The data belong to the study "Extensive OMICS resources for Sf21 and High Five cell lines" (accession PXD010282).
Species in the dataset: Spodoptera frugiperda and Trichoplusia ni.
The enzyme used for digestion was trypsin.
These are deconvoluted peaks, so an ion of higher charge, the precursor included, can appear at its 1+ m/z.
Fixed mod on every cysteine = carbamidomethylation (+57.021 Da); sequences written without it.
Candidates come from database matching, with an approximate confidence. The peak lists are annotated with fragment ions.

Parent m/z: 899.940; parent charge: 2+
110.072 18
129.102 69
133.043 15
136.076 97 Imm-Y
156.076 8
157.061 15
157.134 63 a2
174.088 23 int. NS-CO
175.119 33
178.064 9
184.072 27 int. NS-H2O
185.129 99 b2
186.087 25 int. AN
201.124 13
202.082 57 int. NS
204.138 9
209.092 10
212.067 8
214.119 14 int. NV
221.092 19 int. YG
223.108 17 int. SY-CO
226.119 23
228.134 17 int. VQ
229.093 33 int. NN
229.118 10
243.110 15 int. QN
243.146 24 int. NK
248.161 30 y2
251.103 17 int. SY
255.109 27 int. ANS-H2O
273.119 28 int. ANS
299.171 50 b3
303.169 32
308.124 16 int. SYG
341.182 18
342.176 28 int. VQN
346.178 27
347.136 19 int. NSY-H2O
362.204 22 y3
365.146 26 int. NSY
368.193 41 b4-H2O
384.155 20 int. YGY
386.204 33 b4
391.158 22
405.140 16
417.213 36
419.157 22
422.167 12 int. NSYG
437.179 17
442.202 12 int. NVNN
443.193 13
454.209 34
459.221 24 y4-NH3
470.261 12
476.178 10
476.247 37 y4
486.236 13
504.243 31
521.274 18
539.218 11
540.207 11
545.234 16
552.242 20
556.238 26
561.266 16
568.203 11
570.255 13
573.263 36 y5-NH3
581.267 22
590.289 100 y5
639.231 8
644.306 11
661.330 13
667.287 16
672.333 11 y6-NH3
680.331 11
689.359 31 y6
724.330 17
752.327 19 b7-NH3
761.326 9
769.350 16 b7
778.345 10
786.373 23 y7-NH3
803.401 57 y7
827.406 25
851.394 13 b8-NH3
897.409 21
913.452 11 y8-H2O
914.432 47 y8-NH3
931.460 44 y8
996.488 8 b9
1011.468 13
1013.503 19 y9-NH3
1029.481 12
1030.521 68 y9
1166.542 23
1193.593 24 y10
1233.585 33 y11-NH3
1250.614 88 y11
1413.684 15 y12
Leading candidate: LANSYGYVQNVNNNKT
Confidence: secure
Chemical formula: C77H119N23O27; Calculated mass: 1797.8646 Da; Explained intensity: 65%; Backbone bonds with an ion: 13 of 15; Precursor neutral mass: 1797.865 Da